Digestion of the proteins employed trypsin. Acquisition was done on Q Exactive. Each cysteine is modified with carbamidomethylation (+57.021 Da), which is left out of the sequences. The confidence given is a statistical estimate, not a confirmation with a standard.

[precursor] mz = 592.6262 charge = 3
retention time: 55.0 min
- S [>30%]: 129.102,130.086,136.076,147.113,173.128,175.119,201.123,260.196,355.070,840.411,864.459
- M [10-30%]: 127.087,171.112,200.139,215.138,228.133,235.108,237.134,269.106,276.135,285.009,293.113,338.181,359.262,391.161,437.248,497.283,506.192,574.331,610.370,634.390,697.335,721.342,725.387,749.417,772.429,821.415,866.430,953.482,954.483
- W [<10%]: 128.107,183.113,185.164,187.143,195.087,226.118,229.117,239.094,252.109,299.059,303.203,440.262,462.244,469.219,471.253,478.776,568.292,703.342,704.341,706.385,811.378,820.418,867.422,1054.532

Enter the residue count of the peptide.
It contains 15 residues.

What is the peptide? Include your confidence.
VTVHMENTDDFQVLK
How sure: confident, 99%
Alternative assignments: none found

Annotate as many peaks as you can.
y1 +K 147.113, y2 +L 260.196, y3 +V 359.262, y5 +FQ 634.390, y6 +D 749.417, y7 +D 864.459, b2 +VT 201.123, b4 +VH 437.248, b5 +M 568.292, b6 +E 697.335, b7 +N 811.378, y1-H2O 129.102, y1-NH3 130.086, b2-H2O 183.113, a2 173.128, internal TVH 338.181, internal DFQ 391.161, internal TVHM 469.219
Likely also present: KNIDYSVLDDIGHGVK [z=3] - y3 303.203, y4 440.262, b4 471.253, y5 497.283, y6 610.370, b7 820.418